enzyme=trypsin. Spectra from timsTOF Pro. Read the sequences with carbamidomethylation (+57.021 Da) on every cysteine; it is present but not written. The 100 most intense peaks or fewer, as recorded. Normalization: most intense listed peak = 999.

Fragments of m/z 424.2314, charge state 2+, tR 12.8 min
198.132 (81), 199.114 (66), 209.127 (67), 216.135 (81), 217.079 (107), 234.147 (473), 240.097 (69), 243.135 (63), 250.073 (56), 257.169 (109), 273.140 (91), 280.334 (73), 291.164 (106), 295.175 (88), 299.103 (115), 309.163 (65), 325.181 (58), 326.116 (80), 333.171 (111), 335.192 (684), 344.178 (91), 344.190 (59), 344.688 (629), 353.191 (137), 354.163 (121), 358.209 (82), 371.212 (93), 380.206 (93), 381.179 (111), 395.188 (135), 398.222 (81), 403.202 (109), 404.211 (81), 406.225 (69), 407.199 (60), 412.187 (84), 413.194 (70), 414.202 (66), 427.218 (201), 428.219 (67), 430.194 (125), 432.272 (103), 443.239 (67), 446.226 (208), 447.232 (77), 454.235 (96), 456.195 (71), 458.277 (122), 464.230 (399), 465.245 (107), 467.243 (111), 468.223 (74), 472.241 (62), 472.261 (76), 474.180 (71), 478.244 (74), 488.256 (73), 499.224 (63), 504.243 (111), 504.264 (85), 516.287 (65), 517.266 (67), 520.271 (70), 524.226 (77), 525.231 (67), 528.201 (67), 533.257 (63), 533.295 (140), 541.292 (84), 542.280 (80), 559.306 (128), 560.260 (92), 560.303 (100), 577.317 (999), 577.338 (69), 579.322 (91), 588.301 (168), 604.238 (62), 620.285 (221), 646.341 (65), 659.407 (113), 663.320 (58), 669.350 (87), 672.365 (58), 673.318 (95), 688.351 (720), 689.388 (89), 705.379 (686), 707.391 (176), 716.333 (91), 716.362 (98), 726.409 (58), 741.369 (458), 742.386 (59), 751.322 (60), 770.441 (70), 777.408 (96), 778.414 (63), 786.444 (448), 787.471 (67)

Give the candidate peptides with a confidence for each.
{"AAQLETSK": 0.99}

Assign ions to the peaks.
216.135 (y2-H2O); 234.147 (y2); 335.192 (y3); 344.178 (LET internal); 344.190 (y6-H2O++); 353.191 (y6++); 446.226 (y4-H2O); 447.232 (y4-H2O isotope); 464.230 (y4); 472.241 (QLET internal); 559.306 (y5-H2O); 577.317 (y5); 688.351 (y6-NH3); 705.379 (y6)

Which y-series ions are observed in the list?
y2, y3, y4, y5 and y6.